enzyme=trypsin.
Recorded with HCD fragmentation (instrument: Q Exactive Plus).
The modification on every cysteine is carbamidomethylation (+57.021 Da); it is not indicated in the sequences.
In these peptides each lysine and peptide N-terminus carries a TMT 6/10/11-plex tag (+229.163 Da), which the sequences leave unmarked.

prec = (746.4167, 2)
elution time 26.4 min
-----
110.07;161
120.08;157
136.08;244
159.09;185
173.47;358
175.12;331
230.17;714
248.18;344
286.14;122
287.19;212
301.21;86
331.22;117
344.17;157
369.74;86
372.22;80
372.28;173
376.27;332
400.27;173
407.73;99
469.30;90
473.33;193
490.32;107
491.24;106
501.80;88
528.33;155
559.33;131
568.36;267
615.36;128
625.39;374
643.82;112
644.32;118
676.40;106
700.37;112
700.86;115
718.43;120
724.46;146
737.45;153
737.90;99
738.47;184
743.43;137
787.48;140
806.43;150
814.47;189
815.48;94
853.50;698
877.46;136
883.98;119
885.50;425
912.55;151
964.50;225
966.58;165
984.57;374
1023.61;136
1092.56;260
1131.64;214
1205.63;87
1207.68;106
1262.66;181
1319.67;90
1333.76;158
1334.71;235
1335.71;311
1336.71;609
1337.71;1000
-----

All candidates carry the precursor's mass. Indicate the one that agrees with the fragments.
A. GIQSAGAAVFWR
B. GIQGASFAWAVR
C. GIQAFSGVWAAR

It is A, GIQSAGAAVFWR.

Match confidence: 99%
Assignments: y1+ at 175.12; y7+ at 806.43; y8+ at 877.46; y9+ at 964.50; y10+ at 1092.56; y11+ at 1205.63; b1+ at 287.19; b2+ at 400.27; b3+ at 528.33; b4+ at 615.36; b6+ at 743.43; b7+ at 814.47; b8+ at 885.50; b9+ at 984.57; b10+ at 1131.64; y2-NH3+ at 344.17; y3-NH3+ at 491.24; a2+ at 372.28; precursor-NH3++ at 737.90; imm(F) at 120.08; imm(W) at 159.09; whole tag at 230.17